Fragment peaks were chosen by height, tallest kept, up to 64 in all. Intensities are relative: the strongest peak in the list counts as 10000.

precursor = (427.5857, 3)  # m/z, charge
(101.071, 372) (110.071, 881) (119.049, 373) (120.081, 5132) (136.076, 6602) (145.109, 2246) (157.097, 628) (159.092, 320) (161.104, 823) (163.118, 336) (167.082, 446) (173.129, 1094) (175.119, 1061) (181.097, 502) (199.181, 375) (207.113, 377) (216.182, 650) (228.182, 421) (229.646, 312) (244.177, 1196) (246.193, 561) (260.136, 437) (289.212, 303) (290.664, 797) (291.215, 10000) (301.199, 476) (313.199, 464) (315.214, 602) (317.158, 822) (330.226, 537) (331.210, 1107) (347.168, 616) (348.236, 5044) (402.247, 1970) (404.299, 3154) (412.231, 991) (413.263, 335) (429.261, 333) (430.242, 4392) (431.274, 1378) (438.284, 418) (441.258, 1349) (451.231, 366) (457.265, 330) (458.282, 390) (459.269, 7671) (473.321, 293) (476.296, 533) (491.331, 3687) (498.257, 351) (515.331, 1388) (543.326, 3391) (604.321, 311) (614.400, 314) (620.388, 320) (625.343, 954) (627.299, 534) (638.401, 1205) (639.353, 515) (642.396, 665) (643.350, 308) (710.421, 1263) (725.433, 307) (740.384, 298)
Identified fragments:
291.215	y1
404.299	y2
491.331	y3
638.401	y4
725.433	y5
244.177	b1
331.210	b2
459.269	b3
643.350	b5
473.321	y3-H2O
620.388	y4-H2O
313.199	b2-H2O
441.258	b3-H2O
625.343	b5-H2O
216.182	a1
431.274	a3
101.071	immonium Q
120.081	immonium F
145.109	tag ion
Shortlist:
#1 (itraq4)-VSQPSFSIK(itraq4) [99%]
Elemental formula: C53[13C]6H97N13[15N]2O16; Monoisotopic mass: 1279.7380 Da; Precursor error: -2.1 ppm; Matched intensity: 49%; Backbone bonds with an ion: 8 of 8; Species: Mus musculus; Neutral mass: 1279.735 Da

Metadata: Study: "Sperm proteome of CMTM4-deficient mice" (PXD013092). The origin of the sample is Mus musculus. Conditions of this sample: material: sperm; itraq mix: Cmtm4 knockout and wild type. The protease used was trypsin. Acquisition was done on Q Exactive.